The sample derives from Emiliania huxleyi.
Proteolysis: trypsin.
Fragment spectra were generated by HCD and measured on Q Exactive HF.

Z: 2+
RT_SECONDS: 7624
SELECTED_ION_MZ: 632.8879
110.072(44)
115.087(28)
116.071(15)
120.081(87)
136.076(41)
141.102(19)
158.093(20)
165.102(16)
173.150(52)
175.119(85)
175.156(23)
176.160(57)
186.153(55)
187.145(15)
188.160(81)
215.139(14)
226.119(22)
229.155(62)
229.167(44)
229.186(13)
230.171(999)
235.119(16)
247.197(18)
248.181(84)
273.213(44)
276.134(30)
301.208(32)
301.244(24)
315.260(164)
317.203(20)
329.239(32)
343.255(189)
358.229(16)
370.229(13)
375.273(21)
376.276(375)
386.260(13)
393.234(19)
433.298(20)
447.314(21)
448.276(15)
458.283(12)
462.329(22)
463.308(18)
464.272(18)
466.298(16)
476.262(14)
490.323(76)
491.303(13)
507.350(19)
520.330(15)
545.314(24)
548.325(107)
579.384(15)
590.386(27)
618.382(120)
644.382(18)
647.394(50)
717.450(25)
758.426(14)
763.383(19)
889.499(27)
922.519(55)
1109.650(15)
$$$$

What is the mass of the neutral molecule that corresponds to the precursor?
1263.761 Da = 2 × (m/z − 1.00728).

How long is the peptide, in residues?
The peptide has 7 residues.

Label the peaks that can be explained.
ion	m/z
y_1 +K[+229.1629]	376.276
y_2 +D	491.303
y_3 +G	548.325
y_4 +V	647.394
y_6 +FQ	922.519
b_1 +[+229.1629]-I	343.255
b_2 +F	490.323
b_3 +Q	618.382
b_4 +V	717.450
b_6 +GD	889.499
y_5-17	758.426
a_1	315.260
a_2	462.329
a_3	590.386
imm. F	120.081
intact tag	230.171

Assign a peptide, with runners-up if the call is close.
[+229.1629]-IFQVGDK[+229.1629] (prob. 99%)

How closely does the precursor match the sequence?
The error is +1.6 ppm, given a calculated m/z of 632.8869.

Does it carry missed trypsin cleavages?
No, none.